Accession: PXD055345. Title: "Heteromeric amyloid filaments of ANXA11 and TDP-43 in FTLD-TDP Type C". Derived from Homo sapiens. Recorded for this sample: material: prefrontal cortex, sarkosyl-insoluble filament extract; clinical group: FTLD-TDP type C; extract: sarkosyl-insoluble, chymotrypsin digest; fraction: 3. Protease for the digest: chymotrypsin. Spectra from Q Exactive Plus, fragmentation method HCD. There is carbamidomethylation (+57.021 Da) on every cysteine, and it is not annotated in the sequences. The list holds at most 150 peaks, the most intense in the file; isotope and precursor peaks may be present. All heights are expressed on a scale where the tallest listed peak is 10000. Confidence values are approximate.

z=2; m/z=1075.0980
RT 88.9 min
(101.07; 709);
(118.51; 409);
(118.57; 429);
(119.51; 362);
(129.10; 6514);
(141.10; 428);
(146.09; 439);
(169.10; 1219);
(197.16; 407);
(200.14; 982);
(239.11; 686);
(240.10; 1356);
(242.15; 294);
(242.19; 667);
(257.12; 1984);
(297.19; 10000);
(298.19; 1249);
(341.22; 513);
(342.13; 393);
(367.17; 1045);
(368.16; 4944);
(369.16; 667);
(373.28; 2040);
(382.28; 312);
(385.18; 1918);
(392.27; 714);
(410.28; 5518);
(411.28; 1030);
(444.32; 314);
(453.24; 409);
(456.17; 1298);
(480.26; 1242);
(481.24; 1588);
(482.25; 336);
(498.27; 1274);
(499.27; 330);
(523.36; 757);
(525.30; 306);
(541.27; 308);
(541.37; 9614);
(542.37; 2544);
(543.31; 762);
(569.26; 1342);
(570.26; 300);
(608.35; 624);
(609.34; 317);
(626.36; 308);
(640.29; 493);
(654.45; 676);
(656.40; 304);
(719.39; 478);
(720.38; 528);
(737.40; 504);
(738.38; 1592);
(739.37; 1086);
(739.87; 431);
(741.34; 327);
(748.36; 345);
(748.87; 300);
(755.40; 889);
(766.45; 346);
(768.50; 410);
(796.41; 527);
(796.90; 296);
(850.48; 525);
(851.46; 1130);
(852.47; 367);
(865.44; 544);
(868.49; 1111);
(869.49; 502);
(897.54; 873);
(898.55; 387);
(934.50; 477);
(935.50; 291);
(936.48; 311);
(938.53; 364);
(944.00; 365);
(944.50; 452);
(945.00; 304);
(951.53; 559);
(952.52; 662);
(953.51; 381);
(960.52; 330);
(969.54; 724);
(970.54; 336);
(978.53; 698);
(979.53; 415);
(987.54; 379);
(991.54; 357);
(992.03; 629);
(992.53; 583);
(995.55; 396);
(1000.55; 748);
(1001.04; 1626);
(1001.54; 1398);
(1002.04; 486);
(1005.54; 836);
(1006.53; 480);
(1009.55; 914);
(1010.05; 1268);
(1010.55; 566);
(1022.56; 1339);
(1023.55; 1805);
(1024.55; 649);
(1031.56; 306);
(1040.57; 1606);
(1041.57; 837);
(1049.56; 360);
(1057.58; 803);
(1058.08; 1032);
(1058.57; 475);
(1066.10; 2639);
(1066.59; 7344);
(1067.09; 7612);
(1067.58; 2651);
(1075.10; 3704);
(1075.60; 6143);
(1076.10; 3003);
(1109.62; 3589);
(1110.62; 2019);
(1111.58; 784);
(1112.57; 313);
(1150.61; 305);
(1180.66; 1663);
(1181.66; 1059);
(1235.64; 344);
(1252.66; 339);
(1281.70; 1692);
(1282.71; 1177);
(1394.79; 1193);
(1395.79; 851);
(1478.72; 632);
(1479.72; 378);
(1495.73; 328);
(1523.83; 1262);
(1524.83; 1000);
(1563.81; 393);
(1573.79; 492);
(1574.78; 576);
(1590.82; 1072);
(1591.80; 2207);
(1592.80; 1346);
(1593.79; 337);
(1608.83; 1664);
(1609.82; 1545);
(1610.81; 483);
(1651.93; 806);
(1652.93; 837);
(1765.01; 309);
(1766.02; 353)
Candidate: QQQLKELTAPDENIPAKIL
ID confidence: 99%
Modifications: none
Explained intensity: 83%
Measured neutral mass: 2148.181 Da
Interpreted peaks: 101.07 a1 | 141.10 AP-CO internal | 169.10 AP internal | 200.14 AK internal | 239.11 b2-H2O | 240.10 b2-NH3 | 242.15 QL internal | 242.19 LK internal | 257.12 b2 | 297.19 PAK internal | 298.19 PAK internal 13C | 342.13 PDE internal | 367.17 b3-H2O | 368.16 b3-NH3 | 369.16 b3-NH3 13C | 373.28 y3 | 385.18 b3 | 410.28 IPAK internal | 411.28 IPAK internal 13C | 444.32 y4 | 456.17 PDEN internal | 480.26 b4-H2O | 481.24 b4-NH3 | 482.25 b4-NH3 13C | 498.27 b4 | 499.27 b4 13C | 541.37 y5 | 542.37 y5 13C | 569.26 PDENI internal | 570.26 PDENI internal 13C | 608.35 b5-H2O | 626.36 b5 | 654.45 y6 | 737.40 b6-H2O | 738.38 b6-NH3 | 755.40 b6 | 768.50 y7 | 796.41 b14-NH3^2 | 796.90 b14-NH3^2 13C | 850.48 b7-H2O | 851.46 b7-NH3 | 852.47 b7-NH3 13C | 868.49 b7 | 869.49 b7 13C | 897.54 y8 | 898.55 y8 13C | 938.53 y17-NH3^2 | 944.00 b17-H2O^2 | 944.50 b17-H2O^2 13C | 945.00 b17-H2O^2 13C2 | 951.53 b8-H2O | 952.52 b8-NH3 | 953.51 b8-NH3 13C | 969.54 b8 | 970.54 b8 13C | 1000.55 b18-H2O^2 | 1001.04 b18-NH3^2 | 1001.54 b18-NH3^2 13C | 1002.04 b18-NH3^2 13C2 | 1009.55 b18^2 | 1010.05 b18^2 13C | 1010.55 b18^2 13C2 | 1022.56 b9-H2O | 1023.55 b9-NH3 | 1024.55 b9-NH3 13C | 1040.57 b9 | 1041.57 b9 13C | 1066.10 parent-H2O^2 | 1066.59 parent-NH3^2 | 1067.09 parent-NH3^2 13C | 1067.58 parent-NH3^2 13C2 | 1075.10 parent^2 | 1075.60 parent^2 13C | 1076.10 parent^2 13C2 | 1109.62 y10 | 1110.62 y10 13C | 1180.66 y11 | 1181.66 y11 13C | 1252.66 b11 | 1281.70 y12 | 1282.71 y12 13C | 1394.79 y13 | 1395.79 y13 13C | 1478.72 b13-NH3 | 1479.72 b13-NH3 13C | 1495.73 b13 | 1523.83 y14 | 1524.83 y14 13C | 1590.82 b14-H2O | 1591.80 b14-NH3 | 1592.80 b14-NH3 13C | 1593.79 b14-NH3 13C2 | 1608.83 b14 | 1609.82 b14 13C | 1610.81 b14 13C2 | 1651.93 y15 | 1652.93 y15 13C | 1765.01 y16 | 1766.02 y16 13C